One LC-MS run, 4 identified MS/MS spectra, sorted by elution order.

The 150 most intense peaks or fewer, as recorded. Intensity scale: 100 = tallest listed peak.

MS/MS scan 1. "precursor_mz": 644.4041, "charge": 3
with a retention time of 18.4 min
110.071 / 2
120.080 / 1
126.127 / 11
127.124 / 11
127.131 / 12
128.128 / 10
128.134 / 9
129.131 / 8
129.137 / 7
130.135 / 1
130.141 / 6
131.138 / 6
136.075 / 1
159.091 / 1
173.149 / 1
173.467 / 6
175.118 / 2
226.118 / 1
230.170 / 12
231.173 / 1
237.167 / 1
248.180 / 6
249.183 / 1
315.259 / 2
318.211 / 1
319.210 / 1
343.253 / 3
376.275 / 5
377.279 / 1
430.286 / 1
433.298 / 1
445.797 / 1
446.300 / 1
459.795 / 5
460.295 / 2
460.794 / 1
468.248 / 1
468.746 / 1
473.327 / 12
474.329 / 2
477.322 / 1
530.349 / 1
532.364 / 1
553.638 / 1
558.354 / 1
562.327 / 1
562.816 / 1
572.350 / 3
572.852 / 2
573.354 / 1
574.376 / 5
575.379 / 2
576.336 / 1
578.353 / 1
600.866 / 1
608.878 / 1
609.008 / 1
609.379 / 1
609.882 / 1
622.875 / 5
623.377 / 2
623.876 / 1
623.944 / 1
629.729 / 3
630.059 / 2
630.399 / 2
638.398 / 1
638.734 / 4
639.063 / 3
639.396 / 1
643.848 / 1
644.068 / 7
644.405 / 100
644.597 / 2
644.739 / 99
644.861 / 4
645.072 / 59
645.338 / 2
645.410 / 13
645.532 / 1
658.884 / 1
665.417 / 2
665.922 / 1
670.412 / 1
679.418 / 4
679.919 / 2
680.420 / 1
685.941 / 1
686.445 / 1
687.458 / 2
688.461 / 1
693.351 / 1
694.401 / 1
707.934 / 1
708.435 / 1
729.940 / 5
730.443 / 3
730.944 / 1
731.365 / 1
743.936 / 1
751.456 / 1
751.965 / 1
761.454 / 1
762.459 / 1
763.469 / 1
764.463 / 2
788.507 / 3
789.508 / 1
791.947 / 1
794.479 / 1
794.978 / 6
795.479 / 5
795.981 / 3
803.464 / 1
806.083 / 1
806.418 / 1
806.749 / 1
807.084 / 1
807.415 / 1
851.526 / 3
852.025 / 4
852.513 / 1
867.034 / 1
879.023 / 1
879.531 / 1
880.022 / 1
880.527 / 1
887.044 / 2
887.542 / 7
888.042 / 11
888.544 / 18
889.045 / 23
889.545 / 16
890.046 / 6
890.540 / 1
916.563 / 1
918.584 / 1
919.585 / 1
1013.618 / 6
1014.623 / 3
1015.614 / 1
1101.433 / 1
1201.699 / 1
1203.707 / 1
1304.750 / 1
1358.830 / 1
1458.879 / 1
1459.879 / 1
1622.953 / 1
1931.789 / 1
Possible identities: {"[TMT6plex]-ISMK[TMT6plex]PQTITPK[TMT6plex]": "99%"}
Elemental formula: C79[13C]12H158N17[15N]3O22S
Matched intensity: 72%
Backbone bonds with an ion: 10 of 10
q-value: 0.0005
Protein's organism: Chaetomium thermophilum
Marked peaks: 376.275 -> y(1), 473.327 -> y(2), 237.167 -> y(2)^2, 574.376 -> y(3), 687.458 -> y(4), 788.507 -> y(5), 916.563 -> y(6), 1013.618 -> y(7), 685.941 -> y(8)^2, 751.456 -> y(9)^2, 794.978 -> y(10)^2, 343.253 -> b(1), 430.286 -> b(2), 918.584 -> b(4), 459.795 -> b(4)^2, 572.350 -> b(6)^2, 622.875 -> b(7)^2, 679.418 -> b(8)^2, 1458.879 -> b(9), 729.940 -> b(9)^2, 670.412 -> b(8)-18^2, 315.259 -> a(1), 638.398 -> precursor-18^3, 638.734 -> precursor-17^3, 644.405 -> precursor^3, 576.336 -> int SMK[TMT6plex], 230.170 -> whole tag, 126.127 -> reporter ion, 127.124 -> reporter ion, 127.131 -> reporter ion, 128.128 -> reporter ion, 128.134 -> reporter ion, 129.131 -> reporter ion, 129.137 -> reporter ion, 130.135 -> reporter ion, 130.141 -> reporter ion, 131.138 -> reporter ion, 231.173 -> whole tag iso1, 377.279 -> y(1) iso1, 460.295 -> b(4)^2 iso1, 460.794 -> b(4)^2 iso2, 474.329 -> y(2) iso1, 572.852 -> b(6)^2 iso1, 573.354 -> b(6)^2 iso2, 575.379 -> y(3) iso1, 623.377 -> b(7)^2 iso1, 623.876 -> b(7)^2 iso2, 639.063 -> precursor-17^3 iso1, 639.396 -> precursor-17^3 iso2, 644.739 -> precursor^3 iso1, 645.072 -> precursor^3 iso2, 645.410 -> precursor^3 iso3, 679.919 -> b(8)^2 iso1, 680.420 -> b(8)^2 iso2, 686.445 -> y(8)^2 iso1, 688.461 -> y(4) iso1, 730.443 -> b(9)^2 iso1, 730.944 -> b(9)^2 iso2, 751.965 -> y(9)^2 iso1, 789.508 -> y(5) iso1, 795.479 -> y(10)^2 iso1, 795.981 -> y(10)^2 iso2, 919.585 -> b(4) iso1, 1014.623 -> y(7) iso1, 1459.879 -> b(9) iso1

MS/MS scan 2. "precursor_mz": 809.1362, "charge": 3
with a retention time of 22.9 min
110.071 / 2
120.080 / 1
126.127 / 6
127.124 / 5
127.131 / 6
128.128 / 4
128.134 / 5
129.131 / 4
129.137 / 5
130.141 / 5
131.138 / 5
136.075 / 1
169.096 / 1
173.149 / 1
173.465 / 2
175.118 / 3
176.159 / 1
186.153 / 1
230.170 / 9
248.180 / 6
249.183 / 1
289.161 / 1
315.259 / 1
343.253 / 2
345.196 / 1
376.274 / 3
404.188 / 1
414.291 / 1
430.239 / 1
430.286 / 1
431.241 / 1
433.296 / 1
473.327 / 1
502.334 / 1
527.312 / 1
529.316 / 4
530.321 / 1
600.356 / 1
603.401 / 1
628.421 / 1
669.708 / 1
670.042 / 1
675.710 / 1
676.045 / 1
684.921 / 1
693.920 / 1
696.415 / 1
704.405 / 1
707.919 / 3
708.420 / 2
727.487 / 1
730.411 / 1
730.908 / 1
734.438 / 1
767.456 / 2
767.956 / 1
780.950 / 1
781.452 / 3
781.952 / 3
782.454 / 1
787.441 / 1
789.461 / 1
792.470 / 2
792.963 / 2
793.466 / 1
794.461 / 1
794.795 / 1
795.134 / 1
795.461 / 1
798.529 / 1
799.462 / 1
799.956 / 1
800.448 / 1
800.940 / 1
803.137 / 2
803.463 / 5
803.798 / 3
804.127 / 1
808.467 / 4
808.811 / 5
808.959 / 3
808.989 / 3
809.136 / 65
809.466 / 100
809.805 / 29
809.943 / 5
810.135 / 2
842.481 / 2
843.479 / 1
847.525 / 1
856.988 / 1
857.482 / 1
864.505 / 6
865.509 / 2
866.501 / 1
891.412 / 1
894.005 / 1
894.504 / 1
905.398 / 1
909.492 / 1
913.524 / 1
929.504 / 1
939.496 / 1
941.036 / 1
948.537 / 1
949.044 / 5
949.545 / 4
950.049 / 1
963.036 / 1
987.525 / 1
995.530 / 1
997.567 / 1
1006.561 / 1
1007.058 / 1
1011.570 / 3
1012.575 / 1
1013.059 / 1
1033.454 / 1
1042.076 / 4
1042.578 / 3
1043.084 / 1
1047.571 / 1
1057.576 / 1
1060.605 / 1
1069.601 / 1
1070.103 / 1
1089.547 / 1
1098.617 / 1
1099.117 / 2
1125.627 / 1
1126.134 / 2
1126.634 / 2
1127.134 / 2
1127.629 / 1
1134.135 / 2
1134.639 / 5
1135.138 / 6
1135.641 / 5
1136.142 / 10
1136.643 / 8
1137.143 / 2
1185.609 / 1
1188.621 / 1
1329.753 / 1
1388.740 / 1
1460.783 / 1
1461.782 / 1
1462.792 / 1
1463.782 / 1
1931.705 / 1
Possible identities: {"[TMT6plex]-IADALESQK[TMT6plex]FPAGHTIIR": "99%"}
Elemental formula: C104[13C]8H183N27[15N]2O30
Matched intensity: 74%
Backbone bonds with an ion: 17 of 17
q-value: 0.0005
Protein's organism: Chaetomium thermophilum
Marked peaks: 175.118 -> y(1), 502.334 -> y(4), 696.415 -> y(6), 767.456 -> y(7), 864.505 -> y(8), 1011.570 -> y(9), 684.921 -> y(10)^2, 792.470 -> y(12)^2, 856.988 -> y(13)^2, 913.524 -> y(14)^2, 949.044 -> y(15)^2, 1006.561 -> y(16)^2, 1042.076 -> y(17)^2, 343.253 -> b(1), 414.291 -> b(2), 529.316 -> b(3), 600.356 -> b(4), 842.481 -> b(6), 929.504 -> b(7), 1057.576 -> b(8), 707.919 -> b(9)^2, 781.452 -> b(10)^2, 894.005 -> b(13)^2, 1013.059 -> b(15)^2, 1069.601 -> b(16)^2, 1126.134 -> b(17)^2, 1060.605 -> b(16)-18^2, 315.259 -> a(1), 803.137 -> precursor-18^3, 803.463 -> precursor-17^3, 809.136 -> precursor^3, 169.096 -> int PA, 110.071 -> immonium H, 120.080 -> immonium F, 230.170 -> whole tag, 126.127 -> reporter ion, 127.124 -> reporter ion, 127.131 -> reporter ion, 128.128 -> reporter ion, 128.134 -> reporter ion, 129.131 -> reporter ion, 129.137 -> reporter ion, 130.141 -> reporter ion, 131.138 -> reporter ion, 530.321 -> b(3) iso1, 708.420 -> b(9)^2 iso1, 781.952 -> b(10)^2 iso1, 782.454 -> b(10)^2 iso2, 803.798 -> precursor-17^3 iso1, 804.127 -> precursor-17^3 iso2, 809.466 -> precursor^3 iso1, 809.805 -> precursor^3 iso2, 810.135 -> precursor^3 iso3, 843.479 -> b(6) iso1, 857.482 -> y(13)^2 iso1, 865.509 -> y(8) iso1, 894.504 -> b(13)^2 iso1, 949.545 -> y(15)^2 iso1, 950.049 -> y(15)^2 iso2, 1007.058 -> y(16)^2 iso1, 1012.575 -> y(9) iso1, 1042.578 -> y(17)^2 iso1, 1043.084 -> y(17)^2 iso2, 1070.103 -> b(16)^2 iso1, 1126.634 -> b(17)^2 iso1, 1127.134 -> b(17)^2 iso2, 1127.629 -> b(17)^2 iso3

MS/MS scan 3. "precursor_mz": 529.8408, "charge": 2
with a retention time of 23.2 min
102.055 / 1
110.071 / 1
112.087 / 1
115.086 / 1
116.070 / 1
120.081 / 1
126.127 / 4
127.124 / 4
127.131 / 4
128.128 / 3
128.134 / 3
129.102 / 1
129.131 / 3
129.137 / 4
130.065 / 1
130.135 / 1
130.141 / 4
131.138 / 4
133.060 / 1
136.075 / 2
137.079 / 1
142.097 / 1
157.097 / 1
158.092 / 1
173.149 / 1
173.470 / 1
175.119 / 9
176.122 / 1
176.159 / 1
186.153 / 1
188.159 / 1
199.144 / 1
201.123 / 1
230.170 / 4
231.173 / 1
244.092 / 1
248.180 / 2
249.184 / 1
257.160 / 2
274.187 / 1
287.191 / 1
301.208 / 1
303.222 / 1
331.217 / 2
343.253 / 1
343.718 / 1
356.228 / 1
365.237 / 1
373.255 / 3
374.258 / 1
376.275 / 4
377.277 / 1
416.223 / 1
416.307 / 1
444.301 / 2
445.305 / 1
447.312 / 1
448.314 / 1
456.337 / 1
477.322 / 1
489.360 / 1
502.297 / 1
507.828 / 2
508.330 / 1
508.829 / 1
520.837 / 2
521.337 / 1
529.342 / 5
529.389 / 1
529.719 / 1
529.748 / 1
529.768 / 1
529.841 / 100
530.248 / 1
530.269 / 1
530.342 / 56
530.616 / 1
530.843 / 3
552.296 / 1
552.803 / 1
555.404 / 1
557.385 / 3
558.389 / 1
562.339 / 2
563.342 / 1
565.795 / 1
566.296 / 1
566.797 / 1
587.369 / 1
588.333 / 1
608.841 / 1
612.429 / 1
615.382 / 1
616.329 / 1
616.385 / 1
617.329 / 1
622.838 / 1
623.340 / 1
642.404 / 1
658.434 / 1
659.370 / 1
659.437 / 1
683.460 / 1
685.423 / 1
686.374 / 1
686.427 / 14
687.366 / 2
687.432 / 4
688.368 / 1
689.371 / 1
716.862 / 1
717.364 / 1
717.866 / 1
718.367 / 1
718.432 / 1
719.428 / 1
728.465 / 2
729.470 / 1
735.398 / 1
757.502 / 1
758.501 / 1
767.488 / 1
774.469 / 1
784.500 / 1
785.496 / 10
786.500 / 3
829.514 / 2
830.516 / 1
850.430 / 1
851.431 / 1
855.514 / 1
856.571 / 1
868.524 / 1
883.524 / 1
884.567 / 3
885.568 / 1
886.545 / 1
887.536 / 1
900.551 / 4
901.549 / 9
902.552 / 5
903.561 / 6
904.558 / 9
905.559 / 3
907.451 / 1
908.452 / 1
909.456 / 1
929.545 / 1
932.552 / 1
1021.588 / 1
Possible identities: {"[TMT6plex]-TLLEVVR": "99%"}
Elemental formula: C45[13C]4H88N11[15N]O13
Matched intensity: 74%
Backbone bonds with an ion: 6 of 6
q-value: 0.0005
Protein's organism: Chaetomium thermophilum
Marked peaks: 175.119 -> y(1), 274.187 -> y(2), 373.255 -> y(3), 502.297 -> y(4), 615.382 -> y(5), 728.465 -> y(6), 331.217 -> b(1), 444.301 -> b(2), 557.385 -> b(3), 686.427 -> b(4), 785.496 -> b(5), 884.567 -> b(6), 158.092 -> y(1)-17, 257.160 -> y(2)-17, 356.228 -> y(3)-17, 767.488 -> b(5)-18, 303.222 -> a(1), 416.307 -> a(2), 658.434 -> a(4), 757.502 -> a(5), 856.571 -> a(6), 520.837 -> precursor-18^2, 529.841 -> precursor^2, 199.144 -> int VV, 102.055 -> immonium E, 112.087 -> immonium R-17, 230.170 -> whole tag, 126.127 -> reporter ion, 127.124 -> reporter ion, 127.131 -> reporter ion, 128.128 -> reporter ion, 128.134 -> reporter ion, 129.131 -> reporter ion, 129.137 -> reporter ion, 130.135 -> reporter ion, 130.141 -> reporter ion, 131.138 -> reporter ion, 176.122 -> y(1) iso1, 231.173 -> whole tag iso1, 374.258 -> y(3) iso1, 445.305 -> b(2) iso1, 521.337 -> precursor-18^2 iso1, 530.342 -> precursor^2 iso1, 530.843 -> precursor^2 iso2, 558.389 -> b(3) iso1, 616.385 -> y(5) iso1, 659.437 -> a(4) iso1, 687.432 -> b(4) iso1, 729.470 -> y(6) iso1, 758.501 -> a(5) iso1, 786.500 -> b(5) iso1, 885.568 -> b(6) iso1

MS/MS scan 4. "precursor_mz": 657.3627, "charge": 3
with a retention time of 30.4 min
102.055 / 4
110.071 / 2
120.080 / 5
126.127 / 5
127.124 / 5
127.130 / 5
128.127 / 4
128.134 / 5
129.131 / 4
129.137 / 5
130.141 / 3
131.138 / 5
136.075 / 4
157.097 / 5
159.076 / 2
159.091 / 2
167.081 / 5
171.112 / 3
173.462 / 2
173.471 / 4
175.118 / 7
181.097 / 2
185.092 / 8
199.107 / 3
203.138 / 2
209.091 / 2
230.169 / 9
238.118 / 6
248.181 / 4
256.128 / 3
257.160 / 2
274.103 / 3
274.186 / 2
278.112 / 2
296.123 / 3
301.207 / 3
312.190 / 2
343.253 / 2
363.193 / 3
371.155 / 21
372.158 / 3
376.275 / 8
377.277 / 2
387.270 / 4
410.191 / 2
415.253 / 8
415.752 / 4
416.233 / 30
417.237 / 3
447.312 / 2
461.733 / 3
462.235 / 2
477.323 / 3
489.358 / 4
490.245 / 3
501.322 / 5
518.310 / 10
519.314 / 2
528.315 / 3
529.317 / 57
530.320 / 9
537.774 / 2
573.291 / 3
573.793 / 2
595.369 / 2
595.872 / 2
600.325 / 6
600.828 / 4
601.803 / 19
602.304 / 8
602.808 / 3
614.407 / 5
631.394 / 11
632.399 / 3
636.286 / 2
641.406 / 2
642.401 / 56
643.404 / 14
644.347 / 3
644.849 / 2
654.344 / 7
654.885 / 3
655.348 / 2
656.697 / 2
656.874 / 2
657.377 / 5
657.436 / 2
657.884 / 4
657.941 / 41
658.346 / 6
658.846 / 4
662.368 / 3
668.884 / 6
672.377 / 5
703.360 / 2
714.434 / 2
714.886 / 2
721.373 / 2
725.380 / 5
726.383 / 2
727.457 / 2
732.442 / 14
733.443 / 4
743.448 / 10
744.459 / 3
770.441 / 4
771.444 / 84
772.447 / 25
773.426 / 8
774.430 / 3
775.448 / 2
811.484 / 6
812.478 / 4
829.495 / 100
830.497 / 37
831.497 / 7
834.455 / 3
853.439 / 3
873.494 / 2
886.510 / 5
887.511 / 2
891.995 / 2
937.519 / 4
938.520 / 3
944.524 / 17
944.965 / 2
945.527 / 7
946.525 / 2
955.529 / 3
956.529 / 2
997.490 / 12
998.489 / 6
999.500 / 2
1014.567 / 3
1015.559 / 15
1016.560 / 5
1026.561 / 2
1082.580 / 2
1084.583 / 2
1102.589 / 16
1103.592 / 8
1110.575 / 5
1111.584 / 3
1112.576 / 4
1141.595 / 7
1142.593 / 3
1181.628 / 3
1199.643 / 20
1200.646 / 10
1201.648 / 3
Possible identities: {"[TMT6plex]-ADIIEPSADPTLMLVR": "99%"}
Elemental formula: C84[13C]4H149N20[15N]O27S
Matched intensity: 72%
Backbone bonds with an ion: 15 of 15
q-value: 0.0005
Protein's organism: Chaetomium thermophilum
Marked peaks: 175.118 -> y(1), 274.186 -> y(2), 387.270 -> y(3), 518.310 -> y(4), 631.394 -> y(5), 732.442 -> y(6), 829.495 -> y(7), 415.253 -> y(7)^2, 944.524 -> y(8), 1015.559 -> y(9), 1102.589 -> y(10), 1199.643 -> y(11), 600.325 -> y(11)^2, 301.207 -> b(1), 416.233 -> b(2), 529.317 -> b(3), 642.401 -> b(4), 771.444 -> b(5), 955.529 -> b(7), 1026.561 -> b(8), 1141.595 -> b(9), 257.160 -> y(2)-17, 714.434 -> y(6)-18, 811.484 -> y(7)-18, 1084.583 -> y(10)-18, 1181.628 -> y(11)-18, 937.519 -> b(7)-18, 501.322 -> a(3), 614.407 -> a(4), 743.448 -> a(5), 157.097 -> int PS-28, 159.076 -> int SA, 167.081 -> int PS-18, 171.112 -> int PT-28, 181.097 -> int PT-18, 185.092 -> int PS, 199.107 -> int PT, 238.118 -> int PSA-18, 256.128 -> int PSA, 274.103 -> int SAD, 312.190 -> int PTL, 371.155 -> int PSAD, 102.055 -> immonium E, 230.169 -> whole tag, 126.127 -> reporter ion, 127.124 -> reporter ion, 127.130 -> reporter ion, 128.127 -> reporter ion, 128.134 -> reporter ion, 129.131 -> reporter ion, 129.137 -> reporter ion, 130.141 -> reporter ion, 131.138 -> reporter ion, 372.158 -> int PSAD iso1, 415.752 -> y(7)^2 iso1, 417.237 -> b(2) iso1, 519.314 -> y(4) iso1, 530.320 -> b(3) iso1, 600.828 -> y(11)^2 iso1, 632.399 -> y(5) iso1, 643.404 -> b(4) iso1, 733.443 -> y(6) iso1, 772.447 -> b(5) iso1, 830.497 -> y(7) iso1, 831.497 -> y(7) iso2, 938.520 -> b(7)-18 iso1, 945.527 -> y(8) iso1, 946.525 -> y(8) iso2, 956.529 -> b(7) iso1, 1016.560 -> y(9) iso1, 1103.592 -> y(10) iso1, 1142.593 -> b(9) iso1, 1200.646 -> y(11) iso1, 1201.648 -> y(11) iso2

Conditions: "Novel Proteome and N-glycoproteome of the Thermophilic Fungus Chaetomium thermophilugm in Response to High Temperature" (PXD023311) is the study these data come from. Sample: Thermochaetoides thermophila. Experimental condition: strain: CGMCC 3.17990; material: mycelium; medium: CCM medium; time: 3 days growth; temperature: 30, 50 and 55 °C mixed in one TMT set; fraction: 16. Digestion of the proteins employed trypsin. The instrument was Q Exactive Plus, and the fragmentation method was HCD.